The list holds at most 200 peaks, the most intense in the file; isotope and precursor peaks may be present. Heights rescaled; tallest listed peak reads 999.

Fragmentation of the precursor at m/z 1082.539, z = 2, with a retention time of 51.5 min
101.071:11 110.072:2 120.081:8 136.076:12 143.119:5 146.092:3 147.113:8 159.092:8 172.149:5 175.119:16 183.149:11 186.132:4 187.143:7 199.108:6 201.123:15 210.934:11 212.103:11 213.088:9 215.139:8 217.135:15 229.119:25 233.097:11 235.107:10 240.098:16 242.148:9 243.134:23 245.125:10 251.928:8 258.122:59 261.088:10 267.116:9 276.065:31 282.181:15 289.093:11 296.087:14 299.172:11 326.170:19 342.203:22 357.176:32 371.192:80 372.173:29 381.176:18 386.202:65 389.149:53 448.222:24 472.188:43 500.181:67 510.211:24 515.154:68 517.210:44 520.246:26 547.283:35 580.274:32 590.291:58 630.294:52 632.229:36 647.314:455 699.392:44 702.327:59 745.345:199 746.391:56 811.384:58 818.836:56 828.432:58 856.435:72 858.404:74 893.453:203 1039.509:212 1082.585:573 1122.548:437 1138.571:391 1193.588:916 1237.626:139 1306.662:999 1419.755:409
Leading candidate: VEQC(+57.02)DLIIATQFVGWQEK
Est. probability: 99%
Next best: -
Modified residues: carbamidomethylation on C4; Chemical formula: C97H150N24O30S; Monoisotopic mass: 2163.0670 Da; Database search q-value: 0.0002; Protein match: leucine--tRNA ligase (PPAR00522_LOCUS6220, A0A7S0UUZ6); Measured neutral mass: 2163.063 Da; Residues whose order the peaks leave open: V1-E2, T10-Q11, W15-E17
Peak assignments: 101.071 (immonium Q), 120.081 (immonium F), 147.113 (y1), 159.092 (immonium W), 201.123 (a2), 229.119 (b2), 276.065 (internal C(+57.02)D), 289.093 (internal QC(+57.02)), 342.203 (internal DLI), 357.176 (b3), 386.202 (y3-H2O), 389.149 (internal C(+57.02)DL), 500.181 (b4-NH3), 517.210 (b4), 590.291 (y4), 630.294 (y5-NH3), 632.229 (b5), 647.314 (y5), 746.391 (y6), 858.404 (b7), 893.453 (y7), 1122.548 (y9), 1193.588 (y10), 1306.662 (y11), 1419.755 (y12)

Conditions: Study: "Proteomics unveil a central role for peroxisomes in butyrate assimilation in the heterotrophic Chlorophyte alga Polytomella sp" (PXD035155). The sample was obtained from Polytomella sp. SAG 198.80. Sample details: strain: SAG 198.80; material: cells; medium: HAP medium with acetate (1 gC/L); time: exponential growth phase. Digested with trypsin. Note that the instrument was Q Exactive HF.